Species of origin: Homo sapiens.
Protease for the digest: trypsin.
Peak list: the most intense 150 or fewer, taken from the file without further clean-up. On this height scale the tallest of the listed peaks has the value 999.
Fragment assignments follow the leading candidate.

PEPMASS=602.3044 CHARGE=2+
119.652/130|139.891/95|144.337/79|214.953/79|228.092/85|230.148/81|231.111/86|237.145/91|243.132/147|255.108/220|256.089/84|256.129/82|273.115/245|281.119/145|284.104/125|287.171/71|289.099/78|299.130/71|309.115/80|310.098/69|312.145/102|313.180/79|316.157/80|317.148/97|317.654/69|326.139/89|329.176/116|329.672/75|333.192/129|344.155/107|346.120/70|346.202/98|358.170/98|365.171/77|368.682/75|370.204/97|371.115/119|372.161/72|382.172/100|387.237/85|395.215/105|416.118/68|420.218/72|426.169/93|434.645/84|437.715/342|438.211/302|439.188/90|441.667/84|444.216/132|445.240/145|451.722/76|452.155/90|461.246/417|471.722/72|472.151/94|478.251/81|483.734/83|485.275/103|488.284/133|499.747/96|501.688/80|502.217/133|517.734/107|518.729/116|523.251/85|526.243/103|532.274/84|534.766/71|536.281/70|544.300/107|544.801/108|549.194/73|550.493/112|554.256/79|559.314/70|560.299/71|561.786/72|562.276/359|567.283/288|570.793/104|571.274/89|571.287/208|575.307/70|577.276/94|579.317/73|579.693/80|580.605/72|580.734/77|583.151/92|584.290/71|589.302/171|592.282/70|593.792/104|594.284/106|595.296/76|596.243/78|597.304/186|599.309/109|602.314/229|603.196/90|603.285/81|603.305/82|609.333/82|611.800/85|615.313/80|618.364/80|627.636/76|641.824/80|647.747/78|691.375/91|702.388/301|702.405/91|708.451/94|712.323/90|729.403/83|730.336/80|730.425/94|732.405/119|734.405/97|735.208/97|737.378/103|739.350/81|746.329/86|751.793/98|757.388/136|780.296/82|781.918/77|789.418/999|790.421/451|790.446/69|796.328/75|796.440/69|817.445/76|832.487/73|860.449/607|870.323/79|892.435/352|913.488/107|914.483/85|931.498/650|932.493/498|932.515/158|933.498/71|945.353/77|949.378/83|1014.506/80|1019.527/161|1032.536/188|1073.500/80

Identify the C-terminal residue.
That is lysine (K).

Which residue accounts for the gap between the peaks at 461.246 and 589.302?
The observed gap, 128.056, agrees with the residue mass of glutamine (Q), 128.059.

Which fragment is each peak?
{"255.11": "b2-H2O", "256.09": "b2-NH3", "273.12": "b2", "316.16": "a3", "326.14": "b3-H2O", "329.18": "int. SLQ", "333.19": "y2", "344.16": "b3", "370.20": "int. LQQ", "395.22": "y6²⁺", "444.22": "y3-NH3", "461.25": "y3", "502.22": "b5", "589.30": "y4", "593.79": "prec-NH3²⁺", "597.30": "b6-H2O", "615.31": "b6", "702.39": "y5", "789.42": "y6", "790.42": "y6+i", "860.45": "y7", "913.49": "y8-H2O", "914.48": "y8-H2O+i", "931.50": "y8", "1032.54": "y9"}

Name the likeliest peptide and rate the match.
[Carbamidomethyl]-NTAASLQQWK
Match confidence: fairly confident

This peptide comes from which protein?
Survival motor neuron protein (SMN1, Q16637), residues 84 to 93.

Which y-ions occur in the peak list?
y2, y3, y4, y5, y6, y7, y8 and y9.

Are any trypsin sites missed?
No missed cleavages.

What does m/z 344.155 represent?
The annotation at m/z 344.155 is b3, which stands for the first 3 residues (NTA), charge 1+.